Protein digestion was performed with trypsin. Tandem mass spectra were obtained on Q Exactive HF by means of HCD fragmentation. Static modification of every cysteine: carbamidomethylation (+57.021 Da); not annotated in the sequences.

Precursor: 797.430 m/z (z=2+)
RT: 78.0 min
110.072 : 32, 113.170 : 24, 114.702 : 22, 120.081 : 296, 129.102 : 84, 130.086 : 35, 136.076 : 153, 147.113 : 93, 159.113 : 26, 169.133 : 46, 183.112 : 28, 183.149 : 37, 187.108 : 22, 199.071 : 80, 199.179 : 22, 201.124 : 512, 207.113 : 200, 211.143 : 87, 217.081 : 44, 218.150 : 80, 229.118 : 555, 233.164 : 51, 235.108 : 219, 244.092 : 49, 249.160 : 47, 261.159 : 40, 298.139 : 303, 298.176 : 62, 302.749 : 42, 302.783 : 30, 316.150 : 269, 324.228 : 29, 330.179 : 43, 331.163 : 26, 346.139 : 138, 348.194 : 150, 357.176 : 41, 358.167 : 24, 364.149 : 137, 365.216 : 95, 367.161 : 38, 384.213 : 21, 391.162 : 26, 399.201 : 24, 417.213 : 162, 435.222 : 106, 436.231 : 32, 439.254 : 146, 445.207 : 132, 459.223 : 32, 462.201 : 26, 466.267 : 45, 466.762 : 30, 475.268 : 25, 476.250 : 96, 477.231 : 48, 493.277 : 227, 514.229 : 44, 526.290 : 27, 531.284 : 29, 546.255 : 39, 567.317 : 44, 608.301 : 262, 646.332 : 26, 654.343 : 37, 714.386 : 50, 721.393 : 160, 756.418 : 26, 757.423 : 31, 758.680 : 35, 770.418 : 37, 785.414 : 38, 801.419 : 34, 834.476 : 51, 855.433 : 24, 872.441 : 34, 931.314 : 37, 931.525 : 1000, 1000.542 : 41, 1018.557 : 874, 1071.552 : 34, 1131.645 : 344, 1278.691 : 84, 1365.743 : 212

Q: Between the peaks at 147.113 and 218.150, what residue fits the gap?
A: The gap comes to 71.037. The residue that fits is alanine (A), residue mass 71.037.

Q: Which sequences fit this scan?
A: VESFLSPLIDQFAK (near certain)

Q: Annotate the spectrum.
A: 147.113 [y(1)]; 218.150 [y(2)]; 365.216 [y(3)]; 493.277 [y(4)]; 608.301 [y(5)]; 721.393 [y(6)]; 834.476 [y(7)]; 931.525 [y(8)]; 466.267 [y(8)++]; 1018.557 [y(9)]; 1131.645 [y(10)]; 1278.691 [y(11)]; 1365.743 [y(12)]; 229.118 [b(2)]; 316.150 [b(3)]; 129.102 [y(1)-H2O]; 130.086 [y(1)-NH3]; 348.194 [y(3)-NH3]; 475.268 [y(4)-H2O]; 476.250 [y(4)-NH3]; 1000.542 [y(9)-H2O]; 298.139 [b(3)-H2O]; 445.207 [b(4)-H2O]; 201.124 [a(2)]; 183.149 [internal PL-CO]; 199.071 [internal ES-H2O]; 207.113 [internal SF-CO]; 211.143 [internal PL]; 217.081 [internal ES]; 233.164 [internal FL-CO]; 235.108 [internal SF]; 244.092 [internal DQ]; 261.159 [internal FL]; 298.176 [internal LSP]; 324.228 [internal PLI]; 346.139 [internal ESF-H2O]; 357.176 [internal IDQ]; 364.149 [internal ESF]; 391.162 [internal DQF]; 435.222 [internal SFLS]; 439.254 [internal PLID]; 462.201 [internal DQFA]; 477.231 [internal ESFL]; 567.317 [internal PLIDQ]; 714.386 [internal PLIDQF]; 120.081 [F immonium]

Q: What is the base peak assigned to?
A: That's y(8) at m/z 931.525, in other words the last 8 residues (PLIDQFAK), charge 1+.

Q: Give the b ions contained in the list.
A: b2 and b3.

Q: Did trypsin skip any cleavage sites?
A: None present.